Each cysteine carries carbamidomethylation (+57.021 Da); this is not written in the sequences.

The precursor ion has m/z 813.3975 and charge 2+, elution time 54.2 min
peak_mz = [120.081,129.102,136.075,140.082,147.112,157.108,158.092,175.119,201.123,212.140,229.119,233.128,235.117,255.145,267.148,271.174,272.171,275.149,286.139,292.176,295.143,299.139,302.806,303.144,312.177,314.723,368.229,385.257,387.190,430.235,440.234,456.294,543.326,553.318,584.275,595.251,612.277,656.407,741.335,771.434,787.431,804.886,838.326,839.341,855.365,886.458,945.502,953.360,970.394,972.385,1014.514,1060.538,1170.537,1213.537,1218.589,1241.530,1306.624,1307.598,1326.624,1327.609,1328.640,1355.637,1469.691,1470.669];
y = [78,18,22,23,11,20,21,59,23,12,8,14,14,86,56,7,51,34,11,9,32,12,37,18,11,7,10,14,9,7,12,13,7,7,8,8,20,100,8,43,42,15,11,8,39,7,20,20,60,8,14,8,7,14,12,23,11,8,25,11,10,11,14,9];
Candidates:
1) RYYEQDDLSALPR, 99%
PTMs: none; Calculated monoisotopic mass: 1624.7845 Da; Share of listed intensity explained: 55%; Backbone bonds with an ion: 11 of 12; Source protein: Dihydroxy-acid dehydratase (ilvD, B4F1U3); Taxon: Proteus mirabilis; Observed mass: 1624.780 Da; Stretches of unproven order: Y3-E4
Peak assignments:
136.075  Imm-Y
157.108  y1-18
158.092  y1-17
175.119  y1
201.123  internal LS
229.119  internal DL
255.145  y2-17
272.171  y2
292.176  a2
303.144  b2-17
368.229  y3-17
385.257  y3
387.190  internal DLSA
456.294  y4
543.326  y5
595.251  b4-17
612.277  b4
656.407  y6
771.434  y7
804.886  parent-17^2
838.326  b6-17
855.365  b6
886.458  y8
953.360  b7-17
970.394  b7
1014.514  y9
1241.530  b10
1306.624  y11
1469.691  y12

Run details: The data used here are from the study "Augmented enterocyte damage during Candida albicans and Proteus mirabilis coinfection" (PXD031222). Species in the dataset: Candida albicans and Proteus mirabilis HI4320. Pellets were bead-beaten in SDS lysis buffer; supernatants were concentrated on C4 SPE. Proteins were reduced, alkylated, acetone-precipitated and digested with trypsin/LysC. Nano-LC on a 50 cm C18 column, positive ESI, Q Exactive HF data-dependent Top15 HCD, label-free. Experimental condition: strain: HI4320; medium: KBM cell culture medium; treatment: none (unconditioned medium); time: 5 h. Enzyme used for proteolysis: trypsin. Spectra from Q Exactive HF.